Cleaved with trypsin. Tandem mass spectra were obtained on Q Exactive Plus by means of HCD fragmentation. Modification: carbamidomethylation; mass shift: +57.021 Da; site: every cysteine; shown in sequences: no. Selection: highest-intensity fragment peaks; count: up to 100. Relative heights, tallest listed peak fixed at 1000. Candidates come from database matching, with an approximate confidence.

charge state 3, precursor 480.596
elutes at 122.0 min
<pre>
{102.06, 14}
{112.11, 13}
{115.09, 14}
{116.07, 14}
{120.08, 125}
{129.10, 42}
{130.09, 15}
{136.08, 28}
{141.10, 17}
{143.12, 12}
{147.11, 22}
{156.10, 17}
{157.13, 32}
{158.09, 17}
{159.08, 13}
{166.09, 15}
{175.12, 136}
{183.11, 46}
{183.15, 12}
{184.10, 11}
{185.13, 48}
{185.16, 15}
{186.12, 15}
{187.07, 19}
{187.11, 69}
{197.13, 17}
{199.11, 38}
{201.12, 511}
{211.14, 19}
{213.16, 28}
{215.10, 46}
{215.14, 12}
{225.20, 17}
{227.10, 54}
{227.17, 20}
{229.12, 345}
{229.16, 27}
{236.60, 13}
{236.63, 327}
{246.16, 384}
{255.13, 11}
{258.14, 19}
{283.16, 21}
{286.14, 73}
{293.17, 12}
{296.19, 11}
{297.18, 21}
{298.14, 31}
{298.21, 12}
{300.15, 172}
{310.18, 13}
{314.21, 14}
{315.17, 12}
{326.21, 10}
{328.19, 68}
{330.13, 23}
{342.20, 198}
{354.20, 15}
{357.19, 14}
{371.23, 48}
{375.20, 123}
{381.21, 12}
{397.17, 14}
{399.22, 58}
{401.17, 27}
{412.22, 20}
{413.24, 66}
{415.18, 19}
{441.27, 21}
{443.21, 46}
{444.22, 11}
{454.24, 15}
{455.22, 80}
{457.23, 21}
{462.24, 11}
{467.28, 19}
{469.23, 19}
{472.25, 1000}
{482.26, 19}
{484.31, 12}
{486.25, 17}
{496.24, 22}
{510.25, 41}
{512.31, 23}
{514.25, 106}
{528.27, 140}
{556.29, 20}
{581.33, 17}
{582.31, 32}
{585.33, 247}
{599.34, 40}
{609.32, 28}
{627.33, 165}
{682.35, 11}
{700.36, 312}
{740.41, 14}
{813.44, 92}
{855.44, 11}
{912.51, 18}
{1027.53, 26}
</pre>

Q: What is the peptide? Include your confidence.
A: DLLADVLDIPEAR
P(correct): 99%

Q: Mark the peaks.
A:
| m/z | ion |
|---|---|
| 175.12 | y1 |
| 246.16 | y2 |
| 375.20 | y3 |
| 472.25 | y4 |
| 236.63 | y4(2+) |
| 585.33 | y5 |
| 293.17 | y5(2+) |
| 700.36 | y6 |
| 813.44 | y7 |
| 912.51 | y8 |
| 1027.53 | y9 |
| 229.12 | b2 |
| 342.20 | b3 |
| 413.24 | b4 |
| 528.27 | b5 |
| 627.33 | b6 |
| 740.41 | b7 |
| 855.44 | b8 |
| 158.09 | y1-NH3 |
| 357.19 | y3-H2O |
| 454.24 | y4-H2O |
| 455.22 | y4-NH3 |
| 682.35 | y6-H2O |
| 510.25 | b5-H2O |
| 609.32 | b6-H2O |
| 201.12 | a2 |
| 314.21 | a3 |
| 599.34 | a6 |
| 157.13 | internal LA-CO |
| 159.08 | internal AD-CO |
| 183.15 | internal IP-CO |
| 185.13 | internal LA |
| 185.16 | internal VL-CO |
| 187.07 | internal AD |
| 187.11 | internal DV-CO |
| 199.11 | internal PE-CO |
| 211.14 | internal IP |
| 213.16 | internal VL |
| 215.10 | internal DV |
| 227.10 | internal PE |
| 227.17 | internal LL |
| 286.14 | internal ADV |
| 298.14 | internal PEA |
| 298.21 | internal LLA |
| 300.15 | internal LAD |
| 328.19 | internal DVL |
| 399.22 | internal LADV |
| 441.27 | internal VLDI |
| 443.21 | internal DVLD |
| 102.06 | imm(E) |